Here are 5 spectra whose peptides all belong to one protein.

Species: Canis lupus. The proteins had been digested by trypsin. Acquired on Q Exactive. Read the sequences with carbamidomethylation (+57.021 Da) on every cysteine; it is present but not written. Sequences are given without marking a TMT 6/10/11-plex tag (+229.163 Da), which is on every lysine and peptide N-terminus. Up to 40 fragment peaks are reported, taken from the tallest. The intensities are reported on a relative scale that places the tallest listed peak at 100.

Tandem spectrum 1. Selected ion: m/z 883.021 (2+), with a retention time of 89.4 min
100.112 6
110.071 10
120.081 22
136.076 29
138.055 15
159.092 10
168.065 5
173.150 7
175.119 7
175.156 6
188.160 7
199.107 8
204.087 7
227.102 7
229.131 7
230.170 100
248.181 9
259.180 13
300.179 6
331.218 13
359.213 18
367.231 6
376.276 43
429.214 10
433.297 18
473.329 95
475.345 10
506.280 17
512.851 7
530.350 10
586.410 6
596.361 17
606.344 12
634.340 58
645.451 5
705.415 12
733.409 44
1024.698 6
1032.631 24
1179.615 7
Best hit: EFQVPTFTIPK - high, 99%
Ion assignments:
tag ion	230.170
y2	473.329
b3	634.340
b4	733.409
y1	376.276
y7	1032.631
F immonium	120.081
b1	359.213
b2	506.280
a1	331.218
a3	606.344
a4	705.415
internal PT	199.107
b8	1179.615
y3	586.410

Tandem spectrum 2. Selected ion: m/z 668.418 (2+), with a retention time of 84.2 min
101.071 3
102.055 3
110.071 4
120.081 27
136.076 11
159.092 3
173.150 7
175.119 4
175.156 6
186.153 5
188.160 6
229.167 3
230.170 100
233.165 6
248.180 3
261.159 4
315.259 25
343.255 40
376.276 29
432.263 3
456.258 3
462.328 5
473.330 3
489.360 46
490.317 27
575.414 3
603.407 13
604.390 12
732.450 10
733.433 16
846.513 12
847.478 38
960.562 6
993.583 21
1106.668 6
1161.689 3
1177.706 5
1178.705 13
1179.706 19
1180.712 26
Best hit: LFIEDIK - high, 99%
Ion assignments:
tag ion	230.170
y2	489.360
b1	343.255
b5	847.478
y1	376.276
F immonium	120.081
a1	315.259
y6	993.583
y4	733.433
b3	603.407
y3	604.390
y5	846.513
b4	732.450
b6	960.562
internal FI-CO	233.165
a2	462.328
internal FI	261.159
a3	575.414
E immonium	102.055

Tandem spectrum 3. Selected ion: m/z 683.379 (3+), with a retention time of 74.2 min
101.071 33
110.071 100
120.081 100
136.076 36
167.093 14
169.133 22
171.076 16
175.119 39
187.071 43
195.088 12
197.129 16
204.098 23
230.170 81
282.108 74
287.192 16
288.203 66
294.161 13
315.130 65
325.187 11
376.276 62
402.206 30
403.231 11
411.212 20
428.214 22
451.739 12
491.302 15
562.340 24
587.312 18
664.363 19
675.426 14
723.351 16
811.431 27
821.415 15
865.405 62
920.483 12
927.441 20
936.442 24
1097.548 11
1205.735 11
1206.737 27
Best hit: GYHFSVPVQELADK - high, 99%
Ion assignments:
H immonium	110.071
F immonium	120.081
tag ion	230.170
y1	376.276
Y immonium	136.076
Q immonium	101.071
b5-H2O 2+	402.206
y3	562.340
b5 2+	411.212
b3	587.312
b1	287.192
b5	821.415
y2	491.302
y4	675.426
b3 2+	294.161
b6-H2O 2+	451.739
b6	920.483
internal PVQ	325.187

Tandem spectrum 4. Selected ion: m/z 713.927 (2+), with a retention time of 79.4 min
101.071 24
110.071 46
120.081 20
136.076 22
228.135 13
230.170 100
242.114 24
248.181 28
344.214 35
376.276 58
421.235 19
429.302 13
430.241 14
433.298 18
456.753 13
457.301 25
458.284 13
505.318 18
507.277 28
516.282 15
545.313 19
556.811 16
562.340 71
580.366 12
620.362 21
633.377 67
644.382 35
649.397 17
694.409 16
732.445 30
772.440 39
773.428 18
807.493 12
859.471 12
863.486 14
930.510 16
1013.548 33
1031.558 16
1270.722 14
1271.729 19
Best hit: NLYLNFGK - high, 99%
Ion assignments:
tag ion	230.170
y1	376.276
b1	344.214
b2	457.301
Y immonium	136.076
b3	620.362
F immonium	120.081
y2	433.298
y4	694.409
a2	429.302
y3	580.366
y5	807.493

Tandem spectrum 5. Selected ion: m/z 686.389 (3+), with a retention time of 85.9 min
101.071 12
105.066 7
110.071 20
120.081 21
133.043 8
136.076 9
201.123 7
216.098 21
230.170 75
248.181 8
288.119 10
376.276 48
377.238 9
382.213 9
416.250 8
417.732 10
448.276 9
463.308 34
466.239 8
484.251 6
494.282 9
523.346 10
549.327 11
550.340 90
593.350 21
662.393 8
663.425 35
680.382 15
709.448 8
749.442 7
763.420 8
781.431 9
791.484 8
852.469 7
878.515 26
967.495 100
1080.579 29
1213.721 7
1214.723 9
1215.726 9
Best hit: YTVSTADLVSQLSSK - high, 99%
Ion assignments:
b7	967.495
y3	550.340
tag ion	230.170
y1	376.276
y4	663.425
y2	463.308
b8	1080.579
y6	878.515
internal SQ	216.098
b3	593.350
b4	680.382
Q immonium	101.071
internal TAD	288.119
b2	494.282
Y immonium	136.076
b5	781.431
b5-H2O	763.420
y5	791.484
internal TV	201.123
b6	852.469

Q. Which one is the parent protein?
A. Apolipoprotein B (APOB, A0A8I3S4D1).